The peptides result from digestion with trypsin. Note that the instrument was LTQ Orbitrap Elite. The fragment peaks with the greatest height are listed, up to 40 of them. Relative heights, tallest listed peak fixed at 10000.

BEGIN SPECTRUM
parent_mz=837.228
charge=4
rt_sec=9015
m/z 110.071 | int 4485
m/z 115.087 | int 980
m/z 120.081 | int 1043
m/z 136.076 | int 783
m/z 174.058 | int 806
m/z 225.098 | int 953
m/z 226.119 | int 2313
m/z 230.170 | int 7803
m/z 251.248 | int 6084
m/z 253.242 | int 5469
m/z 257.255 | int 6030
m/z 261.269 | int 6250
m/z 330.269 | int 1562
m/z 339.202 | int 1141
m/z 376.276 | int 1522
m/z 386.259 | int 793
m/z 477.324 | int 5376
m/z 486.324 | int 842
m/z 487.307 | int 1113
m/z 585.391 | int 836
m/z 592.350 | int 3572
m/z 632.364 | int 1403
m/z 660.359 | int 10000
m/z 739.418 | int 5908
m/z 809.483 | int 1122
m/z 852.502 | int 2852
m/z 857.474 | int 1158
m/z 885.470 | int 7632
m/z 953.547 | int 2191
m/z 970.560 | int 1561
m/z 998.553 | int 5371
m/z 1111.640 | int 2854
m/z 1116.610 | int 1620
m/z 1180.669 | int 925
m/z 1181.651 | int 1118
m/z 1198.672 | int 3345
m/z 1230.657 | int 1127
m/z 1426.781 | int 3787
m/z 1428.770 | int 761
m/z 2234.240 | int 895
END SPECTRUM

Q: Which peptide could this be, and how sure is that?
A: (+42.01)-MEK(+229.16)PQIISHVQK(+229.16)PVNYTLFDTK(+229.16) (prob. 0.99)

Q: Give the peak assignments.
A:
- 376.276: y1
- 477.324: y2
- 592.350: y3
- 739.418: y4
- 852.502: y5
- 953.547: y6
- 1116.610: y7
- 1230.657: y8
- 1426.781: y10
- 174.058: b1
- 660.359: b3
- 885.470: b5
- 998.553: b6
- 1111.640: b7
- 1198.672: b8
- 1180.669: b8-H2O
- 1181.651: b8-NH3
- 632.364: a3
- 857.474: a5
- 970.560: a6
- 225.098: int SH
- 226.119: int PQ
- 339.202: int PQI
- 486.324: int QK(+229.16)
- 487.307: int EK(+229.16)
- 585.391: int VQK(+229.16)
- 110.071: imm(H)
- 120.081: imm(F)
- 136.076: imm(Y)
- 230.170: intact tag

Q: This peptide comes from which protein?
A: Dynein axonemal assembly factor 10 (MGAL_10B026112, A0A8B6D802), residues 1 to 22.

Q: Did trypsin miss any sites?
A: None were missed.